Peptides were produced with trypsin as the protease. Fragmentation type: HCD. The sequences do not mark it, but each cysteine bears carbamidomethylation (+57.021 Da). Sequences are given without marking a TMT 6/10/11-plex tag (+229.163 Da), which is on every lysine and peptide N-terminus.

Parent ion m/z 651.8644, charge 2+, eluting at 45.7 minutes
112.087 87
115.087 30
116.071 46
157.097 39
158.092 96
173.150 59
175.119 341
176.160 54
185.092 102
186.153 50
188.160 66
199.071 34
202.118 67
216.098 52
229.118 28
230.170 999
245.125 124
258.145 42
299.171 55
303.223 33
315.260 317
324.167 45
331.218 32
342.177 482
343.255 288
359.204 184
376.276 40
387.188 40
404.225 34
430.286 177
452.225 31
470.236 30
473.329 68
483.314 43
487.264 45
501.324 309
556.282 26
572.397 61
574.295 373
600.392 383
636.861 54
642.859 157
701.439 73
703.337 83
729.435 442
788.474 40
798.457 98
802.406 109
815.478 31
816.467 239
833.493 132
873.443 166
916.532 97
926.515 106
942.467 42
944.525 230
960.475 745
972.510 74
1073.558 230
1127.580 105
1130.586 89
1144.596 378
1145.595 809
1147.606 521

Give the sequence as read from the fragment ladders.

Neutral mass 1301.714 Da (precursor m/z 651.8644, 2+).

Here is the y series, read from the C-terminus and starting from water plus a proton (19.018):
y1 175.119: +156.101 = R
y3 359.204: +184.085 = a gap that fits P + S (order open)
y4 487.264: +128.060 = Q
y5 574.295: +87.031 = S
y6 703.337: +129.042 = E
y7 802.406: +99.069 = V
y8 873.443: +71.037 = A
y9 960.475: +87.032 = S
Gap from the last y ion to MH+: 342.25 = L/I with the terminal +229.16

b-ion series, N-terminus onward, starting at 1.007 (a proton):
b1 343.255: +342.248 = L/I with the terminal +229.16
b2 430.286: +87.031 = S
b3 501.324: +71.038 = A
b4 600.392: +99.068 = V
b5 729.435: +129.043 = E
b6 816.467: +87.032 = S
b7 944.525: +128.058 = Q
MH+ - H2O - last b ion: 340.19 = an unresolved gap

Sequence with mass gaps: LSAVESQ[184.085]R. L stands for leucine or isoleucine, which have the same mass.

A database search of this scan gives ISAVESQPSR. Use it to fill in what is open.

184.085 = PS (calculated 184.085)
The whole peptide comes to 1301.714 Da, against 1301.714 measured.

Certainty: 0.99
Matched peaks: 175.119 y1; 359.204 y3; 487.264 y4; 574.295 y5; 703.337 y6; 802.406 y7; 873.443 y8; 960.475 y9; 343.255 b1; 430.286 b2; 501.324 b3; 600.392 b4; 729.435 b5; 816.467 b6; 944.525 b7; 158.092 y1-NH3; 245.125 y2-NH3; 342.177 y3-NH3; 470.236 y4-NH3; 556.282 y5-H2O; 942.467 y9-H2O; 483.314 b3-H2O; 798.457 b6-H2O; 926.515 b7-H2O; 315.260 a1; 473.329 a3; 572.397 a4; 701.439 a5; 788.474 a6; 916.532 a7; 642.859 prec-H2O++; 157.097 internal-PS-CO; 185.092 internal-PS; 216.098 internal-SQ; 229.118 internal-VE; 258.145 internal-SAV; 387.188 internal-SAVE; 112.087 imm. R-NH3; 230.170 intact tag